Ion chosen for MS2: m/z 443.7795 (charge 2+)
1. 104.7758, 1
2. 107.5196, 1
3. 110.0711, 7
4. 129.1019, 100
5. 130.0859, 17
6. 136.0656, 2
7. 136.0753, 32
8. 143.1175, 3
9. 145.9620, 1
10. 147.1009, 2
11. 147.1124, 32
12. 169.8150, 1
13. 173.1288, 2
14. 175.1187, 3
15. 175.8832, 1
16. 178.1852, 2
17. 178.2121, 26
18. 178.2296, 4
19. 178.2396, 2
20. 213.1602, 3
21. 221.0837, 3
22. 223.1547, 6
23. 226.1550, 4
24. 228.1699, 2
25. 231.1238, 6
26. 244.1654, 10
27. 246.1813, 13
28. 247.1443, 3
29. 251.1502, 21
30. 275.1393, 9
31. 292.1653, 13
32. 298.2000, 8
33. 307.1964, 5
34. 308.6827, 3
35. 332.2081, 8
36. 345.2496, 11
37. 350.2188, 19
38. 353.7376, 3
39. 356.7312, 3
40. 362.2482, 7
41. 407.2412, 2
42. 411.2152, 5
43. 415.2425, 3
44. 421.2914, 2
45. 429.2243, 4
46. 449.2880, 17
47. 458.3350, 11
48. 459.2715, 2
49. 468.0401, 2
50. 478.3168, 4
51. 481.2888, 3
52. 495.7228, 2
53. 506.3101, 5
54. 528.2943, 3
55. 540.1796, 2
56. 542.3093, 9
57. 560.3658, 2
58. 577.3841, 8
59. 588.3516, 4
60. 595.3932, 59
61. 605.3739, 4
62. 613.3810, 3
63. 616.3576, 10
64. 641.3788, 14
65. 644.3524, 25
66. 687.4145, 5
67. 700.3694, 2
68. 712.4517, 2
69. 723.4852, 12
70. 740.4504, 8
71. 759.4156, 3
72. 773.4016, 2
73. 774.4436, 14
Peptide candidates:
1) YKHLVVK (confidence 99%)
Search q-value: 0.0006
Observed mass: 885.544 Da
Fragment assignments: 110.0711 -> imm(H); 129.1019 -> y1-18; 130.0859 -> y1-17; 136.0753 -> imm(Y); 147.1124 -> y1; 213.1602 -> int(LV); 223.1547 -> int(HL-28); 228.1699 -> y2-18; 246.1813 -> y2; 251.1502 -> int(HL); 275.1393 -> b2-17; 292.1653 -> b2; 298.2000 -> y5^2+; 345.2496 -> y3; 350.2188 -> int(HLV); 353.7376 -> y6-17^2+; 362.2482 -> y6^2+; 411.2152 -> b3-18; 429.2243 -> b3; 449.2880 -> int(HLVV); 458.3350 -> y4; 478.3168 -> int(KHLV); 542.3093 -> b4; 595.3932 -> y5; 613.3810 -> a5; 641.3788 -> b5; 712.4517 -> a6; 723.4852 -> y6; 740.4504 -> b6

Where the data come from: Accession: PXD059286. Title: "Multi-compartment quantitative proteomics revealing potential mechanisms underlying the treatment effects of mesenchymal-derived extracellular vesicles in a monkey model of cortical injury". In terms of species, the sample is from Macaca mulatta. The enzyme used for digestion was trypsin. MS instrument: Orbitrap Fusion Lumos | fragmentation: HCD.